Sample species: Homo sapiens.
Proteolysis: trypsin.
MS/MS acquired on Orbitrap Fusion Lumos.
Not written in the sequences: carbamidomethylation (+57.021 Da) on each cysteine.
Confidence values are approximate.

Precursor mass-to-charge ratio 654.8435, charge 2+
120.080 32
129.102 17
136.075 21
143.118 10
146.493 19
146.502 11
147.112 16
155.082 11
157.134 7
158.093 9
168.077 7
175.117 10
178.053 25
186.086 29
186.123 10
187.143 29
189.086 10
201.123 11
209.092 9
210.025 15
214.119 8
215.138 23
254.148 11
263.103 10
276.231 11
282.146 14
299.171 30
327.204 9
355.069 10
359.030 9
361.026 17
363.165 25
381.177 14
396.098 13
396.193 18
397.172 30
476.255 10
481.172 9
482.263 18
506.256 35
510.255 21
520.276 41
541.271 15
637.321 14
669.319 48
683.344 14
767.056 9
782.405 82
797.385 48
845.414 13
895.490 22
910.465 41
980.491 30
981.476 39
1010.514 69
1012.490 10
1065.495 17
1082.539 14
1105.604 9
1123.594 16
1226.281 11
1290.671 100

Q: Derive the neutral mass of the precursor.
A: 1307.672 Da, where the mass equals 2 times (m/z − 1.00728).

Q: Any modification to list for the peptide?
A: The answer is no.

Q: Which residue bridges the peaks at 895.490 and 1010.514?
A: gap=115.024; residue=aspartate (D); residue mass=115.027

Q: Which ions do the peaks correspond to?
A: y(1)-H2O 129.102, imm Y 136.075, y(1) 147.112, a(2) 158.093, b(2)-H2O 168.077, b(2) 186.086, b(3)-NH3 282.146, b(3) 299.171, b(4)-NH3 397.172, y(5) 506.256, b(5)-NH3 510.255, y(6) 669.319, y(7) 782.405, y(8) 895.490, y(9) 1010.514, y(10) 1123.594

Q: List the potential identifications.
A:
  QGIDILYSGSQK (prob. 99%)